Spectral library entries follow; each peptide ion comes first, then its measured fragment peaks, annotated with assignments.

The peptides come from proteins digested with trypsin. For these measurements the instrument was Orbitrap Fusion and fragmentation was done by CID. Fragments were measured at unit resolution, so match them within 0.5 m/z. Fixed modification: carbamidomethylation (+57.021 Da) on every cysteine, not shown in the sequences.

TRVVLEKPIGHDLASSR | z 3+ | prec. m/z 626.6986
393.43 13 y7++
420.20 17 y4
421.71 16 y8++
456.31 9 b4
513.33 11
514.26 5
518.95 22 b9++
520.29 8
526.99 100 y10++
527.95 11
533.31 38 y5
534.34 17 y5 isotope
535.21 7
541.36 6
547.37 7 b10++
563.37 8
569.50 22 b5
570.48 9 b5 isotope
582.34 6
591.20 41 y11++
591.90 13
592.97 6
594.97 36
595.84 13
596.44 5
598.37 8
599.52 26
600.38 7
605.81 6
606.69 6
607.46 9
609.48 18
611.01 17
612.54 6
615.17 11
616.16 36 b11++
617.22 12
618.02 15
618.84 8
621.07 6
648.37 29 y6
649.33 15 y6 isotope
673.71 18 b12++
674.38 6
698.41 53 b6
699.36 24 b6 isotope
700.30 12
761.57 6 y14++
785.34 12 y7
786.34 10
811.36 6
824.45 9 y8-H2O
825.39 6
826.52 61 b7
827.53 39 b7 isotope
828.59 9
842.39 39 y8
843.41 25 y8 isotope
929.47 8
956.42 5
1036.60 5 b9
1052.60 14 y10
1053.48 12 y10 isotope
1054.57 8
Probability: 0.99

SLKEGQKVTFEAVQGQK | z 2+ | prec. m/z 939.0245
332.14 15 y3
387.16 11
399.54 12
440.20 16 b4-H2O
442.30 11 y4-H2O
443.20 17 y4-NH3
460.24 19 y4
515.23 11 b5
559.41 16 y5
579.09 13
615.91 14
630.32 11 y6
643.13 11 b6
703.79 40
704.62 100
707.39 20
756.29 11
759.35 14 y7
772.46 11
775.54 18
810.55 17
825.46 11
839.26 58 y15++
846.30 13
852.59 27 b8-H2O
857.30 22
870.05 24
870.91 15
874.11 16
877.40 15
890.15 24
900.24 13
906.35 24 y8
918.26 12
921.26 14
922.46 19
930.03 19 prec-H2O++
953.61 11 b9-H2O
971.49 14 b9
972.55 18
973.62 13
990.37 16
1000.73 11
1007.52 54 y9
1008.63 15 y9 isotope
1066.47 13
1081.36 13
1106.59 34 y10
1107.51 22 y10 isotope
1118.63 25 b10
1234.72 24 y11
1247.59 20 b11
1248.70 14 b11 isotope
1329.65 18
1346.72 33
1406.72 33
1407.59 30
1408.66 27
1419.40 46 y13
1420.75 19
1545.84 14 b14
1546.72 18
1548.91 19 y14
1549.85 13 y14 isotope
Probability: 0.99